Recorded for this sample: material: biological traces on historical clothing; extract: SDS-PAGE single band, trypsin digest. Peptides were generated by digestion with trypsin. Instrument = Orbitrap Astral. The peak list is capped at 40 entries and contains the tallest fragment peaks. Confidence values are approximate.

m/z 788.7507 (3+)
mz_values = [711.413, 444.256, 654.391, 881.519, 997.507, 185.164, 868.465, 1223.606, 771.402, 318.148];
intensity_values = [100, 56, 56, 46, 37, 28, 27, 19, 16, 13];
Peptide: LVGYAHAGVEPELM[Oxidation]GLGPIPATR, probability 0.90
Elemental formula: C106H170N28O31S | Calculated monoisotopic mass: 2363.2308 Da | Error: -0.2 ppm | Intensity explained: 96% | Cleavages seen: 7 of 22 | Order not shown by the fragments: L1-V9, P11-E12, L13-M14, G15-L16, P18-I19, P20-R23
Labelled peaks: 185.164: a2, 318.148: internal-LM[Oxidation]G, 444.256: y4, 654.391: y6, 711.413: y7, 868.465: b9, 881.519: y9, 997.507: b10, 1223.606: b12